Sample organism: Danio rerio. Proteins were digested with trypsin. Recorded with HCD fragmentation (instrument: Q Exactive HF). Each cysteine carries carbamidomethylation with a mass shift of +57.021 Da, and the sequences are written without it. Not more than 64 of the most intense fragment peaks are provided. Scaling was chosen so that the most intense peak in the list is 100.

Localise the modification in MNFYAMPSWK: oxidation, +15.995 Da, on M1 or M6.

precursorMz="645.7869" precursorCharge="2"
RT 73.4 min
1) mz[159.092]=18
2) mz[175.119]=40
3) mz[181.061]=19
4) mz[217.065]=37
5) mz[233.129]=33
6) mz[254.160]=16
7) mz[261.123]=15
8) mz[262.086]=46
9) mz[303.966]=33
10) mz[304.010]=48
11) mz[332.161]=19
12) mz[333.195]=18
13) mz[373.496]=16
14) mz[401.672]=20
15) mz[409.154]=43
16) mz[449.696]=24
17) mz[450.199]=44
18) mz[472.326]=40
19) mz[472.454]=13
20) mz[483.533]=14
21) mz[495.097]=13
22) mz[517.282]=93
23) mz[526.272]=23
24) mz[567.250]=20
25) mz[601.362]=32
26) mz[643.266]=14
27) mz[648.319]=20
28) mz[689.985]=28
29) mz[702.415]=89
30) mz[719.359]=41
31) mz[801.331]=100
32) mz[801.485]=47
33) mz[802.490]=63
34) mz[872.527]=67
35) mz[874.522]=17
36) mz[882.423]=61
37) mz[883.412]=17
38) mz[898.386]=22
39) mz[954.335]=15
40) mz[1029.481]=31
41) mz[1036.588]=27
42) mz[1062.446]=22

So it is M1: M[+15.9949]NFYAMPSWK. b2 at 262.086, b3 at 409.154 and y7 at 882.423 will fit M1 but will not fit M6.

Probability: 0.99
Interpreted peaks: 159.09 [imm W] | 262.09 [b2] | 333.20 [y2] | 409.15 [b3] | 517.28 [y4] | 643.27 [b5] | 648.32 [y5] | 719.36 [y6] | 882.42 [y7] | 1029.48 [y8]